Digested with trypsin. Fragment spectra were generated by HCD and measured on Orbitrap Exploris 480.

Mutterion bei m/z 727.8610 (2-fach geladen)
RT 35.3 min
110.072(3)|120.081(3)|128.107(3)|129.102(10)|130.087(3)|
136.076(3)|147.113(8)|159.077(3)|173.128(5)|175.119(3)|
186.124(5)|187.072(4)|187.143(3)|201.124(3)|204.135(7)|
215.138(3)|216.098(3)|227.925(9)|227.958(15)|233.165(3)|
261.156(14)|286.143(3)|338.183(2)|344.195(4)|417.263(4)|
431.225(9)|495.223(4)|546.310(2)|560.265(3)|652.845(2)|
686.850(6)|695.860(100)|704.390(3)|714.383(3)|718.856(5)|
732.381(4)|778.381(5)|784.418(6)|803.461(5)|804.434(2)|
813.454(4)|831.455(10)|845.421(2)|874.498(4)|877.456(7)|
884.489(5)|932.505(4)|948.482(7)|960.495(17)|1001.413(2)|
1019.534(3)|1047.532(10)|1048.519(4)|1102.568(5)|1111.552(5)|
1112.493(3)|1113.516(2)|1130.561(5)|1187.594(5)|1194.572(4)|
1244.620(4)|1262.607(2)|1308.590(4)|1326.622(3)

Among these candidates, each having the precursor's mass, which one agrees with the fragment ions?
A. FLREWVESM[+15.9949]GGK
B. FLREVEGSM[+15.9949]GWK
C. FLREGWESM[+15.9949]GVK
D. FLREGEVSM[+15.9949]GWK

A (FLREWVESM[+15.9949]GGK). How many b and y ions does each candidate match? 12 for A, 6 for B, 6 for C and 7 for D.

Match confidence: 0.99
Annotated peaks: y1 = 147.11; y2 = 204.14; y5 = 495.22; b2 = 261.16; b3 = 417.26; b4 = 546.31; b5 = 732.38; b6 = 831.46; b7 = 960.50; b8 = 1047.53; b9 = 1194.57; b11 = 1308.59; y1-H2O = 129.10; y1-NH3 = 130.09; y2-H2O = 186.12; y4-CH4SO = 344.20; y5-CH4SO = 431.23; y6-CH4SO = 560.27; y8-CH4SO = 845.42; y10-CH4SO = 1130.56; b5-H2O = 714.38; b6-H2O = 813.45; b10-CH4SO = 1187.59; a2 = 233.17; a5 = 704.39; a6 = 803.46; a7 = 932.51; a8 = 1019.53; p-CH4SO++ = 695.86; p-H2O++ = 718.86; immonium F = 120.08